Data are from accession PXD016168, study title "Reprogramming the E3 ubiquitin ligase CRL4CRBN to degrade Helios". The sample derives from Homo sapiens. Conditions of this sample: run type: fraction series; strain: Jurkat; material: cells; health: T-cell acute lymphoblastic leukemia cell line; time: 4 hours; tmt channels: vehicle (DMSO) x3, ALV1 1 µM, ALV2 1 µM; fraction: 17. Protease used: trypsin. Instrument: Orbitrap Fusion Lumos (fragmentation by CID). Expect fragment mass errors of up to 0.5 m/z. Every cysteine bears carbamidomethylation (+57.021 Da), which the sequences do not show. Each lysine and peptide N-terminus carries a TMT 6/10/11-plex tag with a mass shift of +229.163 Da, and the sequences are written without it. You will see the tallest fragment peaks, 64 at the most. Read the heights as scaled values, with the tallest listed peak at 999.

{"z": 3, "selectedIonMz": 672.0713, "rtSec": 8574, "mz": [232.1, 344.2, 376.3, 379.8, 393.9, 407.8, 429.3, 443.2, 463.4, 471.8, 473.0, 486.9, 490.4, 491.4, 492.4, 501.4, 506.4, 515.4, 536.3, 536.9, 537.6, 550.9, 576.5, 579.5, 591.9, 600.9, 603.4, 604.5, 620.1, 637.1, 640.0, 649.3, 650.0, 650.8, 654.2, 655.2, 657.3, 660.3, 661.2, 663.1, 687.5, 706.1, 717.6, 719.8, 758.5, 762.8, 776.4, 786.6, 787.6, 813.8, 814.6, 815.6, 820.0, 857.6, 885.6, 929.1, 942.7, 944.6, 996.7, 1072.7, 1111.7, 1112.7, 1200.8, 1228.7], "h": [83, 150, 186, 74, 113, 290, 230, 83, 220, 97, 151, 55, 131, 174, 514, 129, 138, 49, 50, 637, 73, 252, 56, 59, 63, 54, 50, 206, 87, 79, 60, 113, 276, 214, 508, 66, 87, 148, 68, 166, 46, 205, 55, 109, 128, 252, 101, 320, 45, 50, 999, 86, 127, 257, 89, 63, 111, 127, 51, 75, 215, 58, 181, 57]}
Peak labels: y1 376.3, y5 2+ 407.8, b7 2+ 429.3, y6 2+ 471.8, b8 2+ 473.0, y2 491.4, b9-H2O 2+ 492.4, b9 2+ 501.4, b10 2+ 536.9, y9 2+ 579.5, b11-H2O 2+ 591.9, b11 2+ 600.9, y3 604.5, y10-H2O 2+ 620.1, b12 2+ 649.3, b5 687.5, b13 2+ 706.1, y4 717.6, b6 758.5, b14 2+ 762.8, y5 814.6, y5 isotope 815.6, b15 2+ 820.0, b7 857.6, y6 942.7, b8 944.6, y7-NH3 996.7, b10 1072.7, b11 1200.8
Interpretation: TLTAAAVSGAQPILS[+27.9949]K - 0.80 or something else - 0.20